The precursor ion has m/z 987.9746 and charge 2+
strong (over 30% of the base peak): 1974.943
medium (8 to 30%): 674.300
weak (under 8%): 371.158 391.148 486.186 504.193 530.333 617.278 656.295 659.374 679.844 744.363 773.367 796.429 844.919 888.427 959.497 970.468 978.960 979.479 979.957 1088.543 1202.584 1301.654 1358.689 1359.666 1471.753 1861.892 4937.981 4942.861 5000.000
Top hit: (+42.01)-ASSTDLGVNEYHEEIIR
Estimated probability: 0.99
Close rivals: -
Formula: C84H131N23O32 | Monoisotopic mass: 1973.9330 Da | Precursor error: +0.8 ppm | Explained intensity: 88% | Cleavages seen: 10 of 16 | Measured neutral mass: 1973.935 Da | Order not shown by the fragments: S2-D5, E14-R17
Peak assignments: 1974.943 (prec); 674.300 (b7); 504.193 (b5); 1471.753 (y12); 1202.584 (y9); 371.158 (b4-H2O); 486.186 (b5-H2O); 796.429 (y6); 1358.689 (y11); 1301.654 (y10); 530.333 (y4); 1861.892 (y16); 959.497 (y7); 617.278 (b6); 679.844 (y11++); 978.960 (prec-H2O++); 391.148 (SSTD internal); 659.374 (y5); 979.479 (prec-NH3++); 1088.543 (y8); 773.367 (b8); 656.295 (b7-H2O)

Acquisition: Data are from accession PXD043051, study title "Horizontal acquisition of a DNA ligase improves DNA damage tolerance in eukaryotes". The sample originates from Adineta vaga. The sample: material: whole animal soluble protein extract. Digestion enzyme: trypsin. Instrument = timsTOF Pro.